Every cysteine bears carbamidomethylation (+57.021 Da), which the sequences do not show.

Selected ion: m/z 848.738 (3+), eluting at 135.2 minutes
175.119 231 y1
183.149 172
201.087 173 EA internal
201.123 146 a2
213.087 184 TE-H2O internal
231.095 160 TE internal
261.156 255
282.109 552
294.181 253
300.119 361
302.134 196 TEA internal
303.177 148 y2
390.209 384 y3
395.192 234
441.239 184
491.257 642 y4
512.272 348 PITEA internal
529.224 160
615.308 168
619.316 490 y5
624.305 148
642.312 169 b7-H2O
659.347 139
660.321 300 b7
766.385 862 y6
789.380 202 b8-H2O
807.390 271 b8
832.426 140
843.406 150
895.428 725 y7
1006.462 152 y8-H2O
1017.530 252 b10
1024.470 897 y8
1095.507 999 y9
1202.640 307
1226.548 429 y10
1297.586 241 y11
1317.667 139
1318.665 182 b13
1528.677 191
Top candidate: IDGSSTVFPITEAMAEEFQTSQR, probability 99%
Modifications: none
Chemical formula: C109H170N28O40S
Bonds covered: 14 of 22
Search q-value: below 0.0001
From protein: Phosphate-binding protein (B9G79_10625, A0A1Z3N950)
Position in protein: 27-49
Precursor neutral mass: 2543.192 Da
Order not fixed by the main ion series: I1-V7, P9-I10, T11-E12

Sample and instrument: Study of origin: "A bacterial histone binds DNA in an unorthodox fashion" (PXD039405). Sample conditions: organism: Bdellovibrio bacteriovorus; material: cells; extract: whole cell extract; method: Q Exactive, HCD, 120 min gradient. Peptides were produced with trypsin as the protease. The technique used to fragment the peptides was HCD.